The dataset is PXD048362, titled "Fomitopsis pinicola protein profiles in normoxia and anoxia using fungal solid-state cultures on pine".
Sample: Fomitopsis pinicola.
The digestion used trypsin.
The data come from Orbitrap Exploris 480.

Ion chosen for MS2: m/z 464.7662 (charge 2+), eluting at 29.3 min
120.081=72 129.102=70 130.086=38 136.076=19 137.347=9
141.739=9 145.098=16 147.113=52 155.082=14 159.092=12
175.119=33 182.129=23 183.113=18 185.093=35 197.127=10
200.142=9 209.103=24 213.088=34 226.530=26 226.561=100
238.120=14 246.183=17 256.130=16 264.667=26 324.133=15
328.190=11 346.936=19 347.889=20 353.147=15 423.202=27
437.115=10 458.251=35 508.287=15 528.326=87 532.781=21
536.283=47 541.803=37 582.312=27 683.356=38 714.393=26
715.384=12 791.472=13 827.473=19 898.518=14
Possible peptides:
1. HADVLFVK (confidence 0.99)
Modifications: none; Elemental formula: C44H69N11O11; Error: +0.0 ppm; Backbone bonds with an ion: 7 of 7; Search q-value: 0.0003; Neutral mass: 927.518 Da; Order taken from the database: none
Annotation: 120.081 (immonium F); 129.102 (y1-H2O); 130.086 (y1-NH3); 147.113 (y1); 209.103 (b2); 246.183 (y2); 324.133 (b3); 328.190 (int(DVL)); 423.202 (b4); 536.283 (b5); 683.356 (b6); 791.472 (y7)